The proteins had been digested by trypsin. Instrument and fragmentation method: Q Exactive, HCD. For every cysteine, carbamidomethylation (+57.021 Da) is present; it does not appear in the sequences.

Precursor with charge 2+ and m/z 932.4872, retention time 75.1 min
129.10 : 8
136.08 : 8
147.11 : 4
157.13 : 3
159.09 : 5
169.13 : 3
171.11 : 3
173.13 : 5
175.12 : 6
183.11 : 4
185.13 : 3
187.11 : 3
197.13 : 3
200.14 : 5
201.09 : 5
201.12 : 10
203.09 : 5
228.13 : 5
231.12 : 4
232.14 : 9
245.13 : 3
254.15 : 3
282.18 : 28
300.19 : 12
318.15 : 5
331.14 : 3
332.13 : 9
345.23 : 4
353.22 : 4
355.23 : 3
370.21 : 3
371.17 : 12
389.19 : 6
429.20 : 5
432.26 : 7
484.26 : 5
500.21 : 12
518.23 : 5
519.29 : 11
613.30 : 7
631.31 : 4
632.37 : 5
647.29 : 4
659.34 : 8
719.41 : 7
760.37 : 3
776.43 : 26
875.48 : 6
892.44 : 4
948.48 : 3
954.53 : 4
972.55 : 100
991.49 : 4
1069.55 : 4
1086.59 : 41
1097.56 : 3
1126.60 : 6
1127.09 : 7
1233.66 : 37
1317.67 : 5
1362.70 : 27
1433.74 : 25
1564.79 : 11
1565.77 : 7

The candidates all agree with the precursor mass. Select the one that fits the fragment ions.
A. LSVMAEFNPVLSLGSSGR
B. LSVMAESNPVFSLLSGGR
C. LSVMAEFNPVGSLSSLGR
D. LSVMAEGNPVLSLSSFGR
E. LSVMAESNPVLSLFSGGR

Option C: LSVMAEFNPVGSLSSLGR.

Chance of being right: 99%
Matched peaks:
169.13 int(PV-28)
171.11 int(LG)
173.13 a2
175.12 y1
183.11 b2-18
187.11 int(SV)
197.13 int(PV)
201.09 int(AE)
201.12 b2
203.09 int(MA)
231.12 int(VM)
232.14 y2
254.15 int(PVG)
282.18 b3-18
300.19 b3
318.15 int(SVM)
332.13 int(MAE)
345.23 y3
389.19 int(SVMA)
432.26 y4
484.26 b5-18
519.29 y5
613.30 b6-18
631.31 b6
632.37 y6
719.41 y7
760.37 b7-18
776.43 y8
892.44 b8
954.53 y10-18
972.55 y10
1069.55 y11-17
1086.59 y11
1233.66 y12
1362.70 y13
1433.74 y14
1564.79 y15